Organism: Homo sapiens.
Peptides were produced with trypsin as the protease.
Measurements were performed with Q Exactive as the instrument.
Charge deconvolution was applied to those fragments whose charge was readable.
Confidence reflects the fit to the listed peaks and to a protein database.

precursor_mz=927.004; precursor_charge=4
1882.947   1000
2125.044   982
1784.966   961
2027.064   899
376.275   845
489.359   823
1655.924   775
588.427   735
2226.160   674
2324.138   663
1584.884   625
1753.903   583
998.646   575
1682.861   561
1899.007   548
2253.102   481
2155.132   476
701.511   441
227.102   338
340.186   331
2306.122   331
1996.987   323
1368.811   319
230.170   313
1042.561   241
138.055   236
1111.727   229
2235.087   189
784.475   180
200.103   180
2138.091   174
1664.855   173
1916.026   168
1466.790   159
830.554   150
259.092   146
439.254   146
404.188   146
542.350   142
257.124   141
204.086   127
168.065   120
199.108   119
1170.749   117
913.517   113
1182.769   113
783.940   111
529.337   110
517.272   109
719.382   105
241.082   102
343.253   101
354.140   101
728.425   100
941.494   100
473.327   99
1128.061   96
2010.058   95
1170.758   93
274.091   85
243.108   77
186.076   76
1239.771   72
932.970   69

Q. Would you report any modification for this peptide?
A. Yes, it has a TMT 6/10/11-plex tag on the N-terminus, a TMT 6/10/11-plex tag on K2, phosphorylation on S7 and a TMT 6/10/11-plex tag on K28.

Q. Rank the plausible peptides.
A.
1) (+229.16)-IK(+229.16)EEVLS(+79.97)ESEAENQQAGAAALAPEIVIK(+229.16) - 0.90
2) (+229.16)-IK(+229.16)EEVLSES(+79.97)EAENQQAGAAALAPEIVIK(+229.16) - 0.10
Same sequence; the site is what is uncertain.

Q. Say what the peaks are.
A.
- internal PE-CO, 199.108
- internal QA, 200.103
- internal PE, 227.102
- cleaved tag, 230.170
- internal EE-H2O, 241.082
- internal NQ, 243.108
- internal QQ, 257.124
- internal EE, 259.092
- internal PEI, 340.186
- b(1), 343.253
- y(1), 376.275
- internal PEIV, 439.254
- y(2), 489.359
- b(5)^2, 529.337
- y(3), 588.427
- y(4), 701.511
- b(9)-H3PO4^2, 728.425
- y(5), 830.554
- b(12)-H2O^2, 932.970
- y(7), 998.646
- y(8), 1111.727
- b(6), 1170.749
- y(9), 1182.769
- b(7)-H3PO4, 1239.771
- b(8)-H3PO4, 1368.811
- b(8), 1466.790
- b(10)-H3PO4, 1584.884
- b(11)-H3PO4, 1655.924
- b(10)-H2O, 1664.855
- b(10), 1682.861
- b(11), 1753.903
- b(12)-H3PO4, 1784.966
- b(12), 1882.947
- b(13)-H3PO4, 1899.007
- b(13), 1996.987
- b(14)-H3PO4, 2027.064
- b(14), 2125.044
- b(15)-H3PO4, 2155.132
- b(16)-H3PO4, 2226.160
- b(15)-H2O, 2235.087
- b(15), 2253.102
- b(16)-H2O, 2306.122
- b(16), 2324.138

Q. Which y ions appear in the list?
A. y1, y2, y3, y4, y5, y7, y8 and y9.

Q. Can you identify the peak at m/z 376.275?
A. m/z 376.275 = y(1); the last residue (K), charge 1+.